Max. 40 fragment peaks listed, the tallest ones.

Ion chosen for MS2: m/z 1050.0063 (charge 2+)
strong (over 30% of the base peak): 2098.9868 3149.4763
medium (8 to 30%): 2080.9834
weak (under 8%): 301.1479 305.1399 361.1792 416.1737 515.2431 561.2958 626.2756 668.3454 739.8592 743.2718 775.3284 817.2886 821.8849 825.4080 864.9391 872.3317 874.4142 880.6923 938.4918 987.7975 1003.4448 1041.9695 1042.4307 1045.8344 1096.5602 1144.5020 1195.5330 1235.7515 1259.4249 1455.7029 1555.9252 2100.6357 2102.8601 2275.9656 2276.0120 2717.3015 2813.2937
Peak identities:
mz,ion
361.1792,y3
561.2958,y5
825.4080,y7
938.4918,y8
1096.5602,y10
1455.7029,y13
416.1737,b4
515.2431,b5
775.3284,b7
1003.4448,b9
626.2756,b6-H2O
872.3317,b8-H2O
1042.4307,b10-H2O
2098.9868,parent
Shortlist: {"EGTQVEMDLGTLTYLSEGR": "99%"}
Modified residues: none | Chemical formula: C88H143N23O34S | Calculated monoisotopic mass: 2097.9888 Da | Precursor error: +4.4 ppm | Intensity explained: 57% | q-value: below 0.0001 | Residues whose order the peaks leave open: E1-Q4, D8-L9, G10-T11, T13-Y14, L15-S16, E17-R19

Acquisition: The proteins had been digested by trypsin. Instrument used: timsTOF Pro.